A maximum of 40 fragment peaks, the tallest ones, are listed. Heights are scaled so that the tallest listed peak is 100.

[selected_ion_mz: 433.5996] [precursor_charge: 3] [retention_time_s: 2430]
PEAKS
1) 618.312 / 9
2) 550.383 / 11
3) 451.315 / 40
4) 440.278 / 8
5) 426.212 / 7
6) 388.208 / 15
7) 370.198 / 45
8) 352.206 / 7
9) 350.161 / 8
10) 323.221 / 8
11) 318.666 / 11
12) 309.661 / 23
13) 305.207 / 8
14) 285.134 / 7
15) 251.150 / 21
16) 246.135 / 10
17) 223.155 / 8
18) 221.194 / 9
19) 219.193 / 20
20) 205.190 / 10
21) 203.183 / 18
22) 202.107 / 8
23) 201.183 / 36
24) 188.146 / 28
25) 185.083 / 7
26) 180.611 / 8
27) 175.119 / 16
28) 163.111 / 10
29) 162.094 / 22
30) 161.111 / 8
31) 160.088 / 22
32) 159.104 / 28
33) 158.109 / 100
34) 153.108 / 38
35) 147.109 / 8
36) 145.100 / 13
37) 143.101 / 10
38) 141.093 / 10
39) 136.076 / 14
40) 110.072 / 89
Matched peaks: {"451.315": "y1 +K[iTRAQ8plex]", "550.383": "y2 +V", "251.150": "b2 +HL", "388.208": "b3 +H", "318.666": "b5^2+ +FT", "370.198": "b3-H2O", "618.312": "b5-H2O", "309.661": "b5-H2O^2+", "223.155": "a2", "110.072": "Imm-H"}
Match: HLHFTLVK[iTRAQ8plex] (confidence 99%)
Calculated monoisotopic mass: 1297.7813 Da; Precursor mass error: -3.4 ppm; Share of listed intensity explained: 35%; Bond coverage: 5 of 7; Observed mass: 1297.777 Da; Residues whose order the peaks leave open: H1-L2, F4-T5

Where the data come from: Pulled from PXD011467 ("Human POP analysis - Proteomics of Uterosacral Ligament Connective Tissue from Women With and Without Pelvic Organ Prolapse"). The material is from Homo sapiens. Experimental condition: material: uterosacral ligament connective tissue. Peptides were generated by digestion with trypsin. These spectra were measured on Q Exactive.